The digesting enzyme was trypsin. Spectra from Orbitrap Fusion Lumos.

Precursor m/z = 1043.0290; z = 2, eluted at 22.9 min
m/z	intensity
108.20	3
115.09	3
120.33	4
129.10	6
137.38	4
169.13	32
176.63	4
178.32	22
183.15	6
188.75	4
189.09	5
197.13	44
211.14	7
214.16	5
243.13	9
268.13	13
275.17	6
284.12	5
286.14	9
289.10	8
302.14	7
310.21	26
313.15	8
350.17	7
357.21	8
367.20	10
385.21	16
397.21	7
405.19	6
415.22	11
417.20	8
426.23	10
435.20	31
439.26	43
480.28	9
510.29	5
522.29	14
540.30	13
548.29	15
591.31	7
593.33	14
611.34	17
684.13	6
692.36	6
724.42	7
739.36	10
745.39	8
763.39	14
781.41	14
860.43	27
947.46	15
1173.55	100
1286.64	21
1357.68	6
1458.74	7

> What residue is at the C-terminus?
Lysine, symbol K.

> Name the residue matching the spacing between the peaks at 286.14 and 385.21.
Gap of 99.07 observed, consistent with residue mass 99.07 for valine (V).

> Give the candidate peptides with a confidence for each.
{"STPVLETALPESPSQIC(cam)QK": "99%"}

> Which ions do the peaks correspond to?
129.10 y1-H2O
169.13 internal PV-CO
183.15 internal LP-CO
189.09 b2
197.13 internal PV
211.14 internal LP
243.13 internal LE
268.13 b3-H2O
275.17 y2
284.12 internal ETA-H2O
286.14 b3
289.10 internal C(cam)Q
302.14 internal ETA
310.21 internal PVL
313.15 internal PSQ
357.21 a4
367.20 b4-H2O
385.21 b4
415.22 internal LETA
426.23 internal PSQI
435.20 y3
439.26 internal PVLE
480.28 b5-H2O
540.30 internal PVLET
548.29 y4
611.34 internal PVLETA
781.41 b8-H2O
860.43 y7
947.46 y8
1173.55 y10
1286.64 y11
1357.68 y12
1458.74 y13

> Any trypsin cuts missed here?
There are none.

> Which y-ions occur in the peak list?
y2, y3, y4, y7, y8, y10, y11, y12 and y13.